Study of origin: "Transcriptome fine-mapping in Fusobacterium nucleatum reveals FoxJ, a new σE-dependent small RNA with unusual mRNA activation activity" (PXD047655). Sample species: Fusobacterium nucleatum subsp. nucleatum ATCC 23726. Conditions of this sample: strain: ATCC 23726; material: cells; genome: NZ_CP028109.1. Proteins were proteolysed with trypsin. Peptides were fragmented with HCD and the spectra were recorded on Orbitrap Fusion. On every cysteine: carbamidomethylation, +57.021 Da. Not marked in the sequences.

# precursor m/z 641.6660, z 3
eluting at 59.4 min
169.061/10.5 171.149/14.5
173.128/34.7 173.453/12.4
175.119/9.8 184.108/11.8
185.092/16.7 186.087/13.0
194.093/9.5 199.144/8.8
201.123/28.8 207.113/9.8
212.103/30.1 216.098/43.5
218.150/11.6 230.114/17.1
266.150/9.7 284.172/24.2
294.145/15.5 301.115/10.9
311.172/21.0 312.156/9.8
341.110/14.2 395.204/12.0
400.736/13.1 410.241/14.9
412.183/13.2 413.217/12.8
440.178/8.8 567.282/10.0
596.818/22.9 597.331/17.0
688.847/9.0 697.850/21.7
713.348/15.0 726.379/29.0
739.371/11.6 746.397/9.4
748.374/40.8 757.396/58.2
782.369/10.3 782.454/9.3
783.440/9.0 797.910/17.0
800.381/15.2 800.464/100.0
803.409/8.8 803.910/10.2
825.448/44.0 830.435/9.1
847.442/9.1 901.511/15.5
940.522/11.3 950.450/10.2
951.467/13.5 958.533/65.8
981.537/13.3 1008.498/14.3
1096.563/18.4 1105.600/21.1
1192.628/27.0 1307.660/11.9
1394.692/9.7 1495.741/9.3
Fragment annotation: 218.150 = y2 +AK | 800.464 = y7 | 400.736 = y7^2+ | 901.511 = y8 +T | 958.533 = y9 +G | 1105.600 = y10 +F | 1192.628 = y11 +S | 596.818 = y11^2+ | 1307.660 = y12 +D | 1394.692 = y13 +S | 697.850 = y13^2+ | 1495.741 = y14 +T | 748.374 = y14^2+ | 797.910 = y15^2+ +V | 847.442 = y16^2+ +V | 230.114 = b2 +QT | 201.123 = y2-NH3 | 782.454 = y7-H2O | 783.440 = y7-NH3 | 940.522 = y9-H2O | 688.847 = y13-H2O^2+ | 739.371 = y14-H2O^2+ | 212.103 = b2-H2O | 311.172 = b3-H2O | 312.156 = b3-NH3 | 410.241 = b4-H2O | 713.348 = b7-H2O | 800.381 = b8-H2O | 171.149 = int VV-CO | 199.144 = int VV
Sequence: QTVVTSDSFGTPVRETAK
Confidence in the match: firm
Other candidates: none
Theoretical neutral mass: 1921.9745 Da; Mass error: +0.9 ppm; Intensity explained: 52%; Taxon: Fusobacterium nucleatum; Order taken from the database: Q1-T2, P12-T16, A17-K18